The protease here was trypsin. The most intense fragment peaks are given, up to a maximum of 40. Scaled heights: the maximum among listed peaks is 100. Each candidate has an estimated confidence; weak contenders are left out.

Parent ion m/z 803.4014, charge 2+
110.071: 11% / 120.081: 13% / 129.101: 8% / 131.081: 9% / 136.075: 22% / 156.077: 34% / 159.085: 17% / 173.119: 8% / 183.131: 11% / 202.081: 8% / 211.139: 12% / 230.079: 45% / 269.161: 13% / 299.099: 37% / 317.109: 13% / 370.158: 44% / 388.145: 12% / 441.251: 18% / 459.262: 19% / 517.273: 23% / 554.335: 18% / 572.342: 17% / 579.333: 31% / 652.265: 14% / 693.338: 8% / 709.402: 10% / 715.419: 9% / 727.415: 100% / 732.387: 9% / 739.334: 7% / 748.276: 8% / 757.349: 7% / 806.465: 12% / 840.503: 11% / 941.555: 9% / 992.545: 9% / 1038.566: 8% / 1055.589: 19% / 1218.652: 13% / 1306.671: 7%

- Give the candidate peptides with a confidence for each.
    NDSAYNTIPIFTLH (confidence 0.99)

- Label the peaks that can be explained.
  - y1 +H, 156.077
- y2 +L, 269.161
- y4 +FT, 517.273
- y6 +PI, 727.415
- y7 +I, 840.503
- y8 +T, 941.555
- y9 +N, 1055.589
- y10 +Y, 1218.652
- b2 +ND, 230.079
- b3 +S, 317.109
- b4 +A, 388.145
- y6-H2O, 709.402
- y9-NH3, 1038.566
- b3-H2O, 299.099
- a2, 202.081
- internal PIFT, 459.262
- internal PIFTL, 572.342
- immonium H, 110.071
- immonium F, 120.081
- immonium Y, 136.075

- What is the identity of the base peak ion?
  The ion y6 accounts for m/z 727.415: the last 6 residues (PIFTLH), charge 1+.